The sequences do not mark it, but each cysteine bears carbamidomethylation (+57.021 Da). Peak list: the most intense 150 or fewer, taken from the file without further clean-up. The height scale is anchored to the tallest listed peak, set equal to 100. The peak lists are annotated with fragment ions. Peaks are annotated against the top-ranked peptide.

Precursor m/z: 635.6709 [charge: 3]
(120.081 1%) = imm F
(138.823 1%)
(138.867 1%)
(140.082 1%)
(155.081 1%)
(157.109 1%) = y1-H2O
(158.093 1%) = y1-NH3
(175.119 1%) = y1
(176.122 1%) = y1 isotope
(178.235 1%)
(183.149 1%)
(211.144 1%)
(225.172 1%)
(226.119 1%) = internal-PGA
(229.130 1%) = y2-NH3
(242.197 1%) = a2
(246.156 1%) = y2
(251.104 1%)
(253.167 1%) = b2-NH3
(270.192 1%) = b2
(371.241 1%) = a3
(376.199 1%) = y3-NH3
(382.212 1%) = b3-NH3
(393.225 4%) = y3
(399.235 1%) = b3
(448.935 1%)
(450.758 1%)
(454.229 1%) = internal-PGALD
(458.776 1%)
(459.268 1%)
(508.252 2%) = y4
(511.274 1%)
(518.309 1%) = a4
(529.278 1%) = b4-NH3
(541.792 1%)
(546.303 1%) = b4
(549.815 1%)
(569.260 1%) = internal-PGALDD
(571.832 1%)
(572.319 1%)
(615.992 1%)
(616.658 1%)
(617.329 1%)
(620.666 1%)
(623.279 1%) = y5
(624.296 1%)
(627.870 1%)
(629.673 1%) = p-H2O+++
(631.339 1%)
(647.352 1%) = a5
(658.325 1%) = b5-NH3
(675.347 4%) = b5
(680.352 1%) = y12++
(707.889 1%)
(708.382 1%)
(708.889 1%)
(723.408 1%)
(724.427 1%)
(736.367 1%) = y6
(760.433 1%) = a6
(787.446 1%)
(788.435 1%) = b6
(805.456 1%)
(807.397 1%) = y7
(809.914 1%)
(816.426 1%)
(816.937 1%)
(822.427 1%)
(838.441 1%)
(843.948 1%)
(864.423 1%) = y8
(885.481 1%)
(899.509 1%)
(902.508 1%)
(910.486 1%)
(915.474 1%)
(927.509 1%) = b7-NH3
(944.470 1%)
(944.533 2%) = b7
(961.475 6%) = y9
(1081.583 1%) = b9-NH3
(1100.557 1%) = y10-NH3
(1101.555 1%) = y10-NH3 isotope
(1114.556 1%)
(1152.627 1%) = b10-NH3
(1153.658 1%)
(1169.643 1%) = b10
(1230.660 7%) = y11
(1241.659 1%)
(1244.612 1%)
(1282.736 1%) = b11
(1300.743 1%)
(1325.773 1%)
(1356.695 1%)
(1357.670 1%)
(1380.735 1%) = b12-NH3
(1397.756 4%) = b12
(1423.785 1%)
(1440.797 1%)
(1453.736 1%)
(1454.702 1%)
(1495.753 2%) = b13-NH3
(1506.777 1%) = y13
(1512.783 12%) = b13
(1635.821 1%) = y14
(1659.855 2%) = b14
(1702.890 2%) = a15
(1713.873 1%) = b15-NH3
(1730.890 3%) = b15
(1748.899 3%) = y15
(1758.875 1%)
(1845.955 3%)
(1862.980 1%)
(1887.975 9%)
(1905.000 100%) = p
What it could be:
#1 RLEFELRPGALDDFAR - 99%
Modified residues: none | Calculated mass: 1903.9904 Da | Precursor mass error: +0.2 ppm | Explained intensity: 90% | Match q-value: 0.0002 | From protein: 97 kDa heat shock protein isoform X1 (LOC113508321, A0A7E5X348) | Location: 703-718 | Stretches of unproven order: none

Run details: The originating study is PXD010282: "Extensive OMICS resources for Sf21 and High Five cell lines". Organisms in this study: Spodoptera frugiperda and Trichoplusia ni. Sample details: strain: High Five; material: cells; extract: tryptic peptides, high pH reversed-phase prefractionated; method: MaxQuant Andromeda peak list, HCD FTMS. The peptides come from proteins digested with trypsin. Note that fragments of known charge are reported as if singly charged.